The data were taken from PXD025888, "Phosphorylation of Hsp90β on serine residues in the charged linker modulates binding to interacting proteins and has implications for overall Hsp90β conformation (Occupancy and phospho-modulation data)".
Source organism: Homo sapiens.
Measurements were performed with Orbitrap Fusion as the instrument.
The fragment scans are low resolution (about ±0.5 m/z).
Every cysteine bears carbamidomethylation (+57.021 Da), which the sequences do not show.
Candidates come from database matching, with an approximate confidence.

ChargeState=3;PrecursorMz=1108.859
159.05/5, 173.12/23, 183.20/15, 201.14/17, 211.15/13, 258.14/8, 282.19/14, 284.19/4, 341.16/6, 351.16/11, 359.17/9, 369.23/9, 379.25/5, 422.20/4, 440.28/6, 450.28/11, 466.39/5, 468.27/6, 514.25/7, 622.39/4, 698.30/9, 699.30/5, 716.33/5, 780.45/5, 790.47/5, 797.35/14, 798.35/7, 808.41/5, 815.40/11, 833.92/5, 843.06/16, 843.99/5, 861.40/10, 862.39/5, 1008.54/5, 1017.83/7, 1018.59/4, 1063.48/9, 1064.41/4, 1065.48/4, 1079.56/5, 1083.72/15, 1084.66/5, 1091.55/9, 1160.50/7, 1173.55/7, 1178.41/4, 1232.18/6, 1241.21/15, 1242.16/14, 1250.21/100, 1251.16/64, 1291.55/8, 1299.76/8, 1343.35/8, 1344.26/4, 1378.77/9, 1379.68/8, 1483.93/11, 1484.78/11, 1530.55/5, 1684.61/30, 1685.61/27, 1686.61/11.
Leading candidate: unidentified
Observed mass: 3323.555 Da